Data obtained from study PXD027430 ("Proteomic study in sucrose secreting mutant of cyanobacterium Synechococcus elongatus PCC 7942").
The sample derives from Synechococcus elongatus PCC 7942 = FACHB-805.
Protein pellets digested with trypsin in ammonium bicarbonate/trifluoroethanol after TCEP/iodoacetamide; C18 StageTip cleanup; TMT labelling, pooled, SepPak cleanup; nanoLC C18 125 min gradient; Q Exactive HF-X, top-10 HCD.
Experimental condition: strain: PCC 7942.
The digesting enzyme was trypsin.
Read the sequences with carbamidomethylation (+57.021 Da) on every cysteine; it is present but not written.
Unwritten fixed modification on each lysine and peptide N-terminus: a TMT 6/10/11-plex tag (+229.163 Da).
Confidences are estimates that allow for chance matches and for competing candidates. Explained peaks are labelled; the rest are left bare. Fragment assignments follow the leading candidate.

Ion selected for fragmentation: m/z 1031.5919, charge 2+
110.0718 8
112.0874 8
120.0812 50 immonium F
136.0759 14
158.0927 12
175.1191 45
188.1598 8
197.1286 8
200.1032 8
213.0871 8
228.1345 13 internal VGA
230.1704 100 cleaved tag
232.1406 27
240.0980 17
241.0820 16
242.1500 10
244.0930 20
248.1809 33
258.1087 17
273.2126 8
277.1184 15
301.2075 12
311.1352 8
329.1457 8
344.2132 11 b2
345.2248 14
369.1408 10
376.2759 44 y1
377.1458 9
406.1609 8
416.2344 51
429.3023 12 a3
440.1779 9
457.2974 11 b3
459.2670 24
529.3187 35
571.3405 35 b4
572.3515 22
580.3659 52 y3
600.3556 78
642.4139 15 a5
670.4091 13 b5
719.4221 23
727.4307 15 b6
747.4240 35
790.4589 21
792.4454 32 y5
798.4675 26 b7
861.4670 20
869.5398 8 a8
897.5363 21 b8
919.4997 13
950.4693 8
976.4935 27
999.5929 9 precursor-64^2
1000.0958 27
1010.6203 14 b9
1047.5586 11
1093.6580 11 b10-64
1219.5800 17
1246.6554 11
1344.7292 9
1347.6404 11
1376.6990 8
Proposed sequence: GGLNVGAVLM(+15.99)LPDGFK, probability 99%
Modified residues: oxidation on M10
Monoisotopic mass: 2061.1698 Da
Intensity explained: 38%
Bond coverage: 11 of 15
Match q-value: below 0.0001
Organism: Synechococcus elongatus
Observed mass: 2061.169 Da
Residues whose order the peaks leave open: G1-G2, M10-L11, P12-D13, G14-F15